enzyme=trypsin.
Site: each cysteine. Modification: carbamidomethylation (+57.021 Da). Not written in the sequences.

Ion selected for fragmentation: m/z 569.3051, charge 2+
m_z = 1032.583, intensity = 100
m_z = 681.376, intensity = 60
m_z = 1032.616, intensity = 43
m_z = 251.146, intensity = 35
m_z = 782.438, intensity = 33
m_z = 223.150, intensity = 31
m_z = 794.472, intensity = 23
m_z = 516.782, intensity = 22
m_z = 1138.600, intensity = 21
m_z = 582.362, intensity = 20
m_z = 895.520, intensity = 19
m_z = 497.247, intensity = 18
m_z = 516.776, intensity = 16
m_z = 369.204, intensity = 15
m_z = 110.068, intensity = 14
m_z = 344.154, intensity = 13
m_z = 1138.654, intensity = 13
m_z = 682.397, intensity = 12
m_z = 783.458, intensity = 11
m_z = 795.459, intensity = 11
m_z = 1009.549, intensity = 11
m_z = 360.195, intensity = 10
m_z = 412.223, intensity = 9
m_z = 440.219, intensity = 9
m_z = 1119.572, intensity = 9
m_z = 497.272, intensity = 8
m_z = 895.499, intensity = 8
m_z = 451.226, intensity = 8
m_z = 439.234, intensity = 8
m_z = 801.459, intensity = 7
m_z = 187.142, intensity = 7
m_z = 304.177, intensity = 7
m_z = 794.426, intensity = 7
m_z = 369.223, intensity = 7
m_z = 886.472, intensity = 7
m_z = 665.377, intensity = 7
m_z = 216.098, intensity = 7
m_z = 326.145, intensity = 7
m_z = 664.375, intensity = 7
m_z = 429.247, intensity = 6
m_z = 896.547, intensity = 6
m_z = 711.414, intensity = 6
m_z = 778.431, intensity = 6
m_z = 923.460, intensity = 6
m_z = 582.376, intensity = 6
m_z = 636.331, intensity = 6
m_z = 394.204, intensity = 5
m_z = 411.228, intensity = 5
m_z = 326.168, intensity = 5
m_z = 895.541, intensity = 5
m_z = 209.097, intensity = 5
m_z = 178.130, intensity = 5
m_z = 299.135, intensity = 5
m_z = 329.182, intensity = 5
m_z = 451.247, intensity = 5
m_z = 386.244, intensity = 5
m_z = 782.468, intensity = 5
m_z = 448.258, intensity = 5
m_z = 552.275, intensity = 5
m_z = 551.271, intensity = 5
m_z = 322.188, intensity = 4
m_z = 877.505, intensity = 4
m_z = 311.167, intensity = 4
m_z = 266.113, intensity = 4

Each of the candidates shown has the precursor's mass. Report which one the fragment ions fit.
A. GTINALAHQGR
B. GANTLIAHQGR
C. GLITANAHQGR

B, that is, GANTLIAHQGR.

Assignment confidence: almost certain
Marked peaks: IAH internal = 322.188, b4-H2O = 326.145, NTL internal = 329.182, b4 = 344.154, y3 = 360.195, b5-H2O = 439.234, b5-NH3 = 440.219, y8++ = 448.258, y5-NH3 = 551.271, y6 = 681.376, b8 = 778.431, y7 = 794.472, y8-H2O = 877.505, y8 = 895.520, y9 = 1009.549